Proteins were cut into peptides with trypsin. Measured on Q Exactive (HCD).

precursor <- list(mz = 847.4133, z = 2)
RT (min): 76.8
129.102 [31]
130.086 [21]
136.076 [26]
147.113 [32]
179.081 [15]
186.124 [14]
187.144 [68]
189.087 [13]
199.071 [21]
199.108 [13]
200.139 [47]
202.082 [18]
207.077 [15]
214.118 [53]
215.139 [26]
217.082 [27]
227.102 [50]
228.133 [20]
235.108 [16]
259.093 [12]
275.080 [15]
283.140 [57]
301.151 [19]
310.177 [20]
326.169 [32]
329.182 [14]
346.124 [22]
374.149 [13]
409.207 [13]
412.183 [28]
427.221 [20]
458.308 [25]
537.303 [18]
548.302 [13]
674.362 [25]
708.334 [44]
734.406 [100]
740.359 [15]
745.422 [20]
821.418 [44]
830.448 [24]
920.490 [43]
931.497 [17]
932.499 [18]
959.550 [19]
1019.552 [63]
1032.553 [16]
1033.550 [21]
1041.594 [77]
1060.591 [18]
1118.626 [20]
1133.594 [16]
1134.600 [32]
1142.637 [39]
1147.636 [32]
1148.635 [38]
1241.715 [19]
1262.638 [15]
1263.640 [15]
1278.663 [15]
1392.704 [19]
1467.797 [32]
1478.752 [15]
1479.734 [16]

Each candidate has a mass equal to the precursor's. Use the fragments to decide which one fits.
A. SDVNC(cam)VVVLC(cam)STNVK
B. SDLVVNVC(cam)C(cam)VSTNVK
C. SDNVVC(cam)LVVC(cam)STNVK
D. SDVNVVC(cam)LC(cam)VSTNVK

Option A. b and y ions matched in the spectrum: 9 for A, 2 for B, 5 for C and 5 for D.

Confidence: very high
Assignments: 1019.552 = y9 | 708.334 = y6 | 821.418 = y7 | 920.490 = y8 | 147.113 = y1 | 129.102 = y1-H2O | 130.086 = y1-NH3 | 1118.626 = y10 | 1392.704 = y12 | 1278.663 = y11 | 548.302 = y5
Probable second peptide in the scan: TINSESTITTADIVAR, charge 2, m/z 846.45; its peaks: 215.139 = b2 | 329.182 = b3 | 458.308 = y4 | 745.422 = y7 | 959.550 = y9 | 1147.636 = y11